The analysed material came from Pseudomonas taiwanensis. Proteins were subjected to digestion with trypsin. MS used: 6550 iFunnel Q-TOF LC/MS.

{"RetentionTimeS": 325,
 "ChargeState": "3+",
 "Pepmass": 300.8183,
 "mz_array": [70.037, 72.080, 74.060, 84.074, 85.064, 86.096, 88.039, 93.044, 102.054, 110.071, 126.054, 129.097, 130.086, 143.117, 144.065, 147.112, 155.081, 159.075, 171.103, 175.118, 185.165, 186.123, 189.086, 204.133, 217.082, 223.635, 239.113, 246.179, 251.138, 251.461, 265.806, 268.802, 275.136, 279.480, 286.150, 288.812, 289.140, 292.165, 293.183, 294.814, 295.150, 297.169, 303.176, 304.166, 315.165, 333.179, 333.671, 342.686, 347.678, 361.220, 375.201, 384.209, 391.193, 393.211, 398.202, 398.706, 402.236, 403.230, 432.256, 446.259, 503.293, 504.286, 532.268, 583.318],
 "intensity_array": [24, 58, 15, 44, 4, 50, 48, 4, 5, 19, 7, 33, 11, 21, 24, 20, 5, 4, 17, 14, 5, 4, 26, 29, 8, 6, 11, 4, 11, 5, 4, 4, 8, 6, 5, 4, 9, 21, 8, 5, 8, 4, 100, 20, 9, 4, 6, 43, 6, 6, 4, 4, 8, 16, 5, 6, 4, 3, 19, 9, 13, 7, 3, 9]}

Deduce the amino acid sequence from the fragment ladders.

For the precursor at m/z 300.8183 in charge state 3+, the neutral mass is 899.433 Da.

y fragments, read from the C-terminus, starting with one water and one proton (19.018):
y1 147.112: +128.094 = K
y2 204.133: +57.021 = G
y3 333.179: +129.046 = E
y4 446.259: +113.080 = L/I
y5 583.318: +137.059 = H
The whole peptide (MH+) lies 317.12 above the last y ion, matching possibly M + W (order not shown)

That gives (317.12 Da)HLEGK; these steps do not settle the rest. Read L as L or I.

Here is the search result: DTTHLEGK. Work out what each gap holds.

317.12 = DTT (calculated 317.122)
The whole peptide comes to 899.435 Da, against 899.433 measured.

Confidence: 99%
Interpreted peaks: 74.060: y1++ | 86.096: imm(L/I) | 88.039: a1+ | 102.054: imm(E) | 110.071: imm(H) | 130.086: y1-NH3+ | 147.112: y1+ | 186.123: y2-H2O+ | 189.086: a2+ | 204.133: y2+ | 217.082: b2+ | 223.635: y4++ | 292.165: y5++ | 294.814: parent-H2O+++ | 315.165: y3-H2O+ | 333.179: y3+ | 342.686: y6++ | 384.209: y7-H2O++ | 393.211: y7++ | 446.259: y4+ | 583.318: y5+